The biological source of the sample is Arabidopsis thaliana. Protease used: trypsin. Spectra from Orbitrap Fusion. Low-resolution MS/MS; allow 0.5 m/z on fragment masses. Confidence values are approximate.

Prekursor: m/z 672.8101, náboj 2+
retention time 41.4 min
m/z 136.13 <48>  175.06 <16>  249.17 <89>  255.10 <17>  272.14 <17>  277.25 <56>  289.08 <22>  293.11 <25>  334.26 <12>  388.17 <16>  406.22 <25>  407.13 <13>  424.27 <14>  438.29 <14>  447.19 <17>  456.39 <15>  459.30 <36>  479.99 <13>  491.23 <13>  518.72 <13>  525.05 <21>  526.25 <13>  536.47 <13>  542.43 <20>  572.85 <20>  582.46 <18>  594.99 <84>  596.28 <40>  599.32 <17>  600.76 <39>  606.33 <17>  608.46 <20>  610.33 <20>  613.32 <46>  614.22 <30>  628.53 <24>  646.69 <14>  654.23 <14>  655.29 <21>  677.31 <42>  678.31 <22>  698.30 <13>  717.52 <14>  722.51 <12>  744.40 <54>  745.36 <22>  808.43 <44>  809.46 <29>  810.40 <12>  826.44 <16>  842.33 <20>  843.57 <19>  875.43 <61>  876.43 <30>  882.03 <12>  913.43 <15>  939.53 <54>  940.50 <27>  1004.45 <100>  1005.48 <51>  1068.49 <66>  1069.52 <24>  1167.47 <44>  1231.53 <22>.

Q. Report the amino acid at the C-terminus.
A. Arginine, i.e. R.

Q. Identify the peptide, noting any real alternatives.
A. IYEMMAM[Oxidation]AVGGR - almost certain

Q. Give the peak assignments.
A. {"136.13": "immonium Y", "175.06": "y1", "249.17": "a2", "272.14": "y3-NH3", "277.25": "b2", "289.08": "y3", "388.17": "b3-H2O or y4", "406.22": "b3", "459.30": "y5", "606.33": "y6", "677.31": "y7", "678.31": "y7+i", "808.43": "y8", "809.46": "y8+i", "939.53": "y9", "940.50": "y9+i", "1068.49": "y10", "1069.52": "y10+i", "1231.53": "y11"}